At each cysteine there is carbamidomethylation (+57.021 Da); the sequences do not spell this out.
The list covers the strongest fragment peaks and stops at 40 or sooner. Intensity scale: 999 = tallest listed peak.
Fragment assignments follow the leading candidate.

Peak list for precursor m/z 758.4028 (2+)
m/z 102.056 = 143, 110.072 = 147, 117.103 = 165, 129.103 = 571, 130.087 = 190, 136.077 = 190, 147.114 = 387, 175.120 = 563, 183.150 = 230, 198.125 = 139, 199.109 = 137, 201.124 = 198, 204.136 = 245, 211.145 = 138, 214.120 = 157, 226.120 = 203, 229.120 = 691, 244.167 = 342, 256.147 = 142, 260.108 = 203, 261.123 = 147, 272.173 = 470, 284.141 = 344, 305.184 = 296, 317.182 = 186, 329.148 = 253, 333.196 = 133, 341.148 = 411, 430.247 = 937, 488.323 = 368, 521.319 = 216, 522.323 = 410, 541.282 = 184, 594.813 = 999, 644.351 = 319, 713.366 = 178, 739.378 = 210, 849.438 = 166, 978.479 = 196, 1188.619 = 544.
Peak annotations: 147.114: y1, 849.438: y7, 978.479: y8, 1188.619: y10, 594.813: y10^2, 644.351: y11^2, 229.120: b2, 129.103: y1-H2O, 130.087: y1-NH3, 201.124: a2, 102.056: imm. E
Best match: IDVPLEKDESKDK [90%]
Mods: none | Calculated monoisotopic mass: 1514.7828 Da | Matched intensity: 36% | Bond coverage: 5 of 12 | Protein's organism: Candida albicans | Residues whose order the peaks leave open: I1-D2, P4-L5, K7-D12

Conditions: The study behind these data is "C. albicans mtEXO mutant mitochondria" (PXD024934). The sample derives from Candida albicans. The sample: material: isolated mitochondria; extract: FASP trypsin digest. Digestion: trypsin. Fragmentation by HCD; spectra measured on LTQ Orbitrap Elite.